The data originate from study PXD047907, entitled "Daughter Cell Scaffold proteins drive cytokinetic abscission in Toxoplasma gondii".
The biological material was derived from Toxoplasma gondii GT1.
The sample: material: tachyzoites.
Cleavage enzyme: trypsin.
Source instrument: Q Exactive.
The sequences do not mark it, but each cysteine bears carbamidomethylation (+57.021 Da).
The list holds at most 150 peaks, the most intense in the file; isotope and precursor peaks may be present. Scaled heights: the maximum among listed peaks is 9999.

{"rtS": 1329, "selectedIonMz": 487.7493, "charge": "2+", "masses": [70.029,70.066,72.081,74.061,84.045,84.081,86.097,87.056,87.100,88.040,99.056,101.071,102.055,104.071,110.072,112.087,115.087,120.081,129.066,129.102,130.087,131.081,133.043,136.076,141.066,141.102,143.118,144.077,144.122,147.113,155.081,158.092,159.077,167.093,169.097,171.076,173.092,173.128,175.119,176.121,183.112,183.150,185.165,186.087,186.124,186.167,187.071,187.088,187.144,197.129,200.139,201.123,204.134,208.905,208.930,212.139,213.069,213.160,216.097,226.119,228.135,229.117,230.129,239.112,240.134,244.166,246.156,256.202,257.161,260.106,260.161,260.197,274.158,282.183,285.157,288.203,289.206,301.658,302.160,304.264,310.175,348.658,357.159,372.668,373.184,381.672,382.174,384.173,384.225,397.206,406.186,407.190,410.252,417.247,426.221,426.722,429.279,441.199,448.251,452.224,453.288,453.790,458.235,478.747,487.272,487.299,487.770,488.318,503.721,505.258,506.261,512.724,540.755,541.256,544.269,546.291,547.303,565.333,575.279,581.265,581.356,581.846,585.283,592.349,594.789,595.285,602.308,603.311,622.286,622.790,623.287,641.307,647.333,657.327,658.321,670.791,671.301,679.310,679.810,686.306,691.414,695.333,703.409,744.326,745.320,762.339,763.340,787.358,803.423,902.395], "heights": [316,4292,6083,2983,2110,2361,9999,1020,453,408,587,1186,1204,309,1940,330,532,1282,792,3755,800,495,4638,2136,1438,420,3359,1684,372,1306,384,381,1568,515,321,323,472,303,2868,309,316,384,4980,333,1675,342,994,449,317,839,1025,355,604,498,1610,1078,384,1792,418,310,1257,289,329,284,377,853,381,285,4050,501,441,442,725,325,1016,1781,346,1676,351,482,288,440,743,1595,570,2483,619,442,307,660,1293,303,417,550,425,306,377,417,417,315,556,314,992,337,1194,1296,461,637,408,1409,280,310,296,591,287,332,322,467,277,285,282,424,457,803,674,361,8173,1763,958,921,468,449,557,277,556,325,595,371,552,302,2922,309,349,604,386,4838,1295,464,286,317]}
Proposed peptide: LVCPVCAR, 99%
Mods: only the fixed ones | Formula: C40H71N13O11S2 | Calculated mass: 973.4837 Da | Mass error: +0.3 ppm | Intensity explained: 41% | Taxon: Toxoplasma gondii | Measured neutral mass: 973.484 Da | Residues whose order the peaks leave open: L1-V2
Fragment annotation: [(70.066, "Imm-P"), (72.081, "Imm-V"), (86.097, "Imm-L/I"), (87.100, "Imm-L/I M+1"), (112.087, "Imm-R-17"), (133.043, "Imm-C(cam)"), (158.092, "y_1-17"), (175.119, "y_1"), (176.121, "y_1 M+1"), (185.165, "a_2"), (186.167, "a_2 M+1"), (213.160, "b_2"), (246.156, "y_2"), (301.658, "y_5^2"), (302.160, "y_5^2 M+1"), (357.159, "internal VCP"), (381.672, "y_6^2"), (382.174, "y_6^2 M+1"), (406.186, "y_3"), (407.190, "y_3 M+1"), (478.747, "prec-18^2"), (505.258, "y_4"), (506.261, "y_4 M+1"), (585.283, "y_5-17"), (602.308, "y_5"), (603.311, "y_5 M+1"), (745.320, "y_6-17"), (762.339, "y_6"), (763.340, "y_6 M+1")]